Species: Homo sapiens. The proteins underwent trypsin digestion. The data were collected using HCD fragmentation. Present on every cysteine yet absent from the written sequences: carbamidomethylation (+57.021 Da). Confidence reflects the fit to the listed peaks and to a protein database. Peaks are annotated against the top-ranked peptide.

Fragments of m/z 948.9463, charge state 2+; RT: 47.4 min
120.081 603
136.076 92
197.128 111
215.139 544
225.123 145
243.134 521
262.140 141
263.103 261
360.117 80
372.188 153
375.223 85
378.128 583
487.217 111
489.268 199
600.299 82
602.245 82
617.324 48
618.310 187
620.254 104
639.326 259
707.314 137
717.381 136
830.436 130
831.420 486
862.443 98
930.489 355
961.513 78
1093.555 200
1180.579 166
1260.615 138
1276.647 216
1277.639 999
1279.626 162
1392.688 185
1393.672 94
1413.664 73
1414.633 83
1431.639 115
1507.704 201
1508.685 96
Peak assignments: 262.14 y2, 375.22 y3, 489.27 y4, 618.31 y5, 717.38 y6, 831.42 y7, 930.49 y8, 1093.56 y9, 1180.58 y10, 1277.64 y11, 639.33 y11 2+, 1507.70 y13, 243.13 b2, 620.25 b5, 600.30 y5-H2O, 1260.62 y11-NH3, 225.12 b2-H2O, 372.19 b3-H2O, 487.22 b4-H2O, 602.25 b5-H2O, 215.14 a2, 263.10 internal FD, 378.13 internal FDD, 120.08 immonium F, 136.08 immonium Y
Possible identities:
1) ELFDDPSYVNVQ(+0.98)NLDK - 95%
Modifications: deamidation on Q12; Calculated monoisotopic mass: 1895.8789 Da; Mass error: -0.4 ppm; Share of listed intensity explained: 80%; Species: Homo sapiens; Precursor neutral mass: 1895.878 Da